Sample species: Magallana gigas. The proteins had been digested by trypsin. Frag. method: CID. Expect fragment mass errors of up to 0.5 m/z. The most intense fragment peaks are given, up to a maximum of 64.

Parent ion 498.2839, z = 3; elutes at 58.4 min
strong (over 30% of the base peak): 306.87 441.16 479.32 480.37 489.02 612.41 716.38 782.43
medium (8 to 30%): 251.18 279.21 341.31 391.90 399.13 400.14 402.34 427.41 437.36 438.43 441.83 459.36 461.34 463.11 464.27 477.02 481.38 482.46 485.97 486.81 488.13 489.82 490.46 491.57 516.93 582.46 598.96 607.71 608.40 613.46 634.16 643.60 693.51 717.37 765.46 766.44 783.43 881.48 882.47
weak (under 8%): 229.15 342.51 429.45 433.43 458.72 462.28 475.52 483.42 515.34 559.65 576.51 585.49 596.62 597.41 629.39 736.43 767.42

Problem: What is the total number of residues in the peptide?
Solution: 13 residues in total.

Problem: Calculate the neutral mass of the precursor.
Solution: The m/z less the proton mass (1.00728), all multiplied by 3, is 1491.830 Da.

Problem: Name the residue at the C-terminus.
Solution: Arginine, R.

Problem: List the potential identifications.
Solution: (pyro)-QVIHPSHVPIVQR
Assignment confidence: 99%

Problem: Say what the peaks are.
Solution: 391.90 = b7^2; 402.34 = y3; 441.16 = b8^2; 461.34 = b4; 515.34 = y4; 516.93 = y9^2; 576.51 = y10-H2O^2; 585.49 = y10^2; 612.41 = y5; 613.46 = y5+i; 782.43 = b7; 783.43 = b7+i; 881.48 = b8; 882.47 = b8+i

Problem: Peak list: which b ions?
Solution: b4, b7 and b8.

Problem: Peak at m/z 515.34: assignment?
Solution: m/z 515.34 = y4; the last 4 residues (IVQR), charge 1+.

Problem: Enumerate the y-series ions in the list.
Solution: y3, y4, y5, y9 and y10.

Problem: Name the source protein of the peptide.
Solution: Citramalyl-CoA lyase, mitochondrial (CGI_10013789, K1Q0S7), residues 266 to 278; the same sequence is also encoded elsewhere (other genes: 1).